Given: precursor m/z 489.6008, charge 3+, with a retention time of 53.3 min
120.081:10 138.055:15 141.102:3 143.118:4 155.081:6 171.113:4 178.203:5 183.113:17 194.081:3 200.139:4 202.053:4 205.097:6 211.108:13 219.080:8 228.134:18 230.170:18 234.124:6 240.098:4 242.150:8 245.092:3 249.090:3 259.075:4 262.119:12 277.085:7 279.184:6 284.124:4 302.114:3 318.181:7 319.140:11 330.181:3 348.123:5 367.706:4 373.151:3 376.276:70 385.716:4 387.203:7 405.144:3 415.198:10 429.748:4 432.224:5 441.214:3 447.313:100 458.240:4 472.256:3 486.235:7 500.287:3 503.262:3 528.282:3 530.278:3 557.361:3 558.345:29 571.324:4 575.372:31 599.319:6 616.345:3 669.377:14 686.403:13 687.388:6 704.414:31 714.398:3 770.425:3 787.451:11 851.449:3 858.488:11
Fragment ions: 376.276 [y1] | 447.313 [y2] | 575.372 [y3] | 704.414 [y4] | 851.449 [y5] | 228.134 [b2] | 432.224 [b4] | 616.345 [b6] | 557.361 [y3-H2O] | 558.345 [y3-NH3] | 686.403 [y4-H2O] | 687.388 [y4-NH3] | 787.451 [y5-CH4SO] | 858.488 [y6-CH4SO] | 211.108 [b2-NH3] | 415.198 [b4-NH3] | 528.282 [b5-NH3] | 599.319 [b6-NH3] | 200.139 [a2] | 143.118 [int. GL-CO] | 171.113 [int. GL] | 205.097 [int. FG] | 219.080 [int. AM[+15.9949]] | 234.124 [int. NF-CO] | 242.150 [int. GLA] | 249.090 [int. M[+15.9949]E-CO] | 259.075 [int. M[+15.9949]E-H2O] | 262.119 [int. NF] | 277.085 [int. M[+15.9949]E] | 318.181 [int. FGL] | 319.140 [int. NFG] | 348.123 [int. AM[+15.9949]E] | 405.144 [int. M[+15.9949]EQ] | 120.081 [Imm-F] | 230.170 [intact tag]
Peptide: LNFGLAM[+15.9949]EQAK[+229.1629]
Probability: 99%
Also possible: none in contention
Calculated monoisotopic mass: 1465.7802 Da
Explained intensity: 77%
Backbone bonds with an ion: 7 of 10
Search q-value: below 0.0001
Source protein: Triokinase/FMN cyclase (Tkfc, Q8VC30)
Residues: 116-126
Measured neutral mass: 1465.781 Da
Stretches of unproven order: L1-N2, F3-G4, L5-A6

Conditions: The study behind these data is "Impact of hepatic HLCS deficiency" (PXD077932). Material from Mus musculus was analysed. Conditions of this sample: run type: fraction series; material: liver; genotype: Hlcs floxed; time: 24 h fasted; tmt mix: eGFP-injected control and iCre-injected Hlcs liver knockout; fraction: 13. Cleaved with trypsin. Data were collected with HCD fragmentation on Orbitrap Fusion Lumos.